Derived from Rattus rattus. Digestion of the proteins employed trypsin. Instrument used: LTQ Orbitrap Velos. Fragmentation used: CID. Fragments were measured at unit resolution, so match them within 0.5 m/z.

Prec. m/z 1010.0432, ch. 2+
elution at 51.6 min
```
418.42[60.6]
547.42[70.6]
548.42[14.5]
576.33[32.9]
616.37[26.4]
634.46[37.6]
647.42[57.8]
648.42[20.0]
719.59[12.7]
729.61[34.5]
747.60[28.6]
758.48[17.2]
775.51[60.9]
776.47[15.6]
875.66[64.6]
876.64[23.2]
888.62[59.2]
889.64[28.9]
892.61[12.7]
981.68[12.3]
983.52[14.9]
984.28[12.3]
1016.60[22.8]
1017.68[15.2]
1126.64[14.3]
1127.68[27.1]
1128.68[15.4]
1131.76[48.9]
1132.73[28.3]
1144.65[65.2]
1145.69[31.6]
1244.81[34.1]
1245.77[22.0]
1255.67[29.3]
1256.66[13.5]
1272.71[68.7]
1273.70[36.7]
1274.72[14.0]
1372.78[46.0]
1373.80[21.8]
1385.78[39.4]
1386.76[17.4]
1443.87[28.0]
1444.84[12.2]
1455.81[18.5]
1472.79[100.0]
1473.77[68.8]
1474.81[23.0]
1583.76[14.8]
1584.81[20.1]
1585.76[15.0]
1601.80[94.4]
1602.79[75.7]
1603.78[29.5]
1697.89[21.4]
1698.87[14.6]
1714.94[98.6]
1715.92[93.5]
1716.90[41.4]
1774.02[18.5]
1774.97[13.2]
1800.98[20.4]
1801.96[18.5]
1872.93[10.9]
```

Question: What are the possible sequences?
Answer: (+304.21)-LESLQQQLQASNEAR (99%)

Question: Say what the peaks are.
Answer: y5 = 576.33, y6 = 647.42, y7 = 775.51, y8 = 888.62, y9 = 1016.60, y10 = 1144.65, y11 = 1272.71, y12 = 1385.78, y13 = 1472.79, y14 = 1601.80, b1 = 418.42, b2 = 547.42, b3 = 634.46, b4 = 747.60, b5 = 875.66, b7 = 1131.76, b8 = 1244.81, b9 = 1372.78, b10 = 1443.87, b13 = 1774.02, y7-NH3 = 758.48, y10-H2O = 1126.64, y10-NH3 = 1127.68, y11-NH3 = 1255.67, y13-NH3 = 1455.81, y14-NH3 = 1584.81, b3-H2O = 616.37, b4-H2O = 729.61, a4 = 719.59, b2 iso1 = 548.42, y6 iso1 = 648.42, y7 iso1 = 776.47, b5 iso1 = 876.64, y8 iso1 = 889.64, y9 iso1 = 1017.68, y10-NH3 iso1 = 1128.68, b7 iso1 = 1132.73, y10 iso1 = 1145.69, b8 iso1 = 1245.77, y11-NH3 iso1 = 1256.66, y11 iso1 = 1273.70, b9 iso1 = 1373.80, y12 iso1 = 1386.76, b10 iso1 = 1444.84, y13 iso1 = 1473.77, y14-NH3 iso1 = 1585.76, y14 iso1 = 1602.79, b13 iso1 = 1774.97

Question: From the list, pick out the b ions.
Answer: b1, b2, b3, b4, b5, b7, b8, b9, b10 and b13.

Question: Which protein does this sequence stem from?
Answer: Nuclear mitotic apparatus protein 1 (Numa1, F1LW91, Rattus norvegicus), residues 611 to 625.

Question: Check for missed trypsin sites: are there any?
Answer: Zero.

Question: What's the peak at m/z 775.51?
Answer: The signal at m/z 775.51 corresponds to y7, namely the last 7 residues (QASNEAR), charge 1+.